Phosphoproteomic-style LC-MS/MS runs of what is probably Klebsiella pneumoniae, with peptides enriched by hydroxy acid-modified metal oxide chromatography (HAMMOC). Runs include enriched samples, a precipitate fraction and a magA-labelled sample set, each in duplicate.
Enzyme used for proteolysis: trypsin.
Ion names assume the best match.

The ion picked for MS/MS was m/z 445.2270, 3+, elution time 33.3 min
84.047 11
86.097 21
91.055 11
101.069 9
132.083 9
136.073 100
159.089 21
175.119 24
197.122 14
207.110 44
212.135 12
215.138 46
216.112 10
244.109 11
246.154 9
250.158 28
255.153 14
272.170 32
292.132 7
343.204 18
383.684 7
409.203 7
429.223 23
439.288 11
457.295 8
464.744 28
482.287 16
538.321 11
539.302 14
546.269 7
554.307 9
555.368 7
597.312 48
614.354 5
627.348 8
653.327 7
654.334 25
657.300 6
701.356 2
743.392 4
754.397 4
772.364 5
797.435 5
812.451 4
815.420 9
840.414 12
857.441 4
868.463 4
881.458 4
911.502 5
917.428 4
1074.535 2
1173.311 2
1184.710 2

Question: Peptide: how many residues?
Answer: 11 residues.

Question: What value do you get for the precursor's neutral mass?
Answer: 1332.659 Da, calculated as (m/z − 1.00728) × 3.

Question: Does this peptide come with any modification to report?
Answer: No reportable modification.

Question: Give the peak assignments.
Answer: 175.119: y1 +R; 272.170: y2 +P; 250.158: y4 2+ +AR; 857.441: y7 +GWD; 429.223: y7 2+; 464.744: y8 2+ +A; 546.269: y9 2+ +Y; 255.153: y2-NH3; 482.287: y4-NH3; 597.312: y5-NH3; 840.414: y7-NH3; 1074.535: y9-NH3; 215.138: a2; 216.112: int(GW-CO); 244.109: int(GW); 292.132: int(YAG); 84.047: imm E-H2O; 86.097: imm L/I; 136.073: imm Y

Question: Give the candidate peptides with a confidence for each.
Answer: EIYAGWDARPR
Confidence: 99%